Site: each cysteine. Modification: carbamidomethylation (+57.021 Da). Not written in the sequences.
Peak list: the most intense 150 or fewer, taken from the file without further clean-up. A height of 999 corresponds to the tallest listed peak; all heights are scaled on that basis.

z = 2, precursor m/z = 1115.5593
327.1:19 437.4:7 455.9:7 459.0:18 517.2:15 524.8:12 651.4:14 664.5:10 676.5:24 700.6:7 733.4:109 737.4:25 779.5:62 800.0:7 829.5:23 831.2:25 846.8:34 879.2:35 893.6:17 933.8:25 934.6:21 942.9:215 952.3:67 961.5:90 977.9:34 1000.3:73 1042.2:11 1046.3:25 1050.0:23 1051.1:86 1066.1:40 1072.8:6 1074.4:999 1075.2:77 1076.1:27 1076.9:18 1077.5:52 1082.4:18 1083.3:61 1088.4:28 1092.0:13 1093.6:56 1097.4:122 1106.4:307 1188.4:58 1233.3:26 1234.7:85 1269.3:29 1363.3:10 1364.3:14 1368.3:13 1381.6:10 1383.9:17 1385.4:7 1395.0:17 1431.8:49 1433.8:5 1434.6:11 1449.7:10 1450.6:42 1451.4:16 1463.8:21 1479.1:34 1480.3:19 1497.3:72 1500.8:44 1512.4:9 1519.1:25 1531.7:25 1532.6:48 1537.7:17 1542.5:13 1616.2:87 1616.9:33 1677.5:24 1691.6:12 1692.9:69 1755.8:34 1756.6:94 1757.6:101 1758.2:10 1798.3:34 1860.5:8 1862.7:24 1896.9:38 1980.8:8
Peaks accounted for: 733.4 is y7+, 942.9 is y18-H2O++ or y18-NH3++, 961.5 is y9+, 1074.4 is y10+, 1106.4 is precursor-H2O++, 1188.4 is y11+
Sequence: NDVTLADAIENIDIGGPSM[+15.9949]LR [90%]
Monoisotopic mass: 2229.0947 Da
Error: +4.2 ppm
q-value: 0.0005
Protein match: Bifunctional purine biosynthesis protein PurH (purH, A0A2T5III6)
Precursor neutral mass: 2229.104 Da

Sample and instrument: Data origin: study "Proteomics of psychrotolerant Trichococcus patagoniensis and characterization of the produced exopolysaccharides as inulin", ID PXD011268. Sample: Trichococcus patagoniensis. The peptides result from digestion with trypsin. Instrument: LTQ Orbitrap; fragmentation: CID. Fragment tolerance: 0.5 m/z.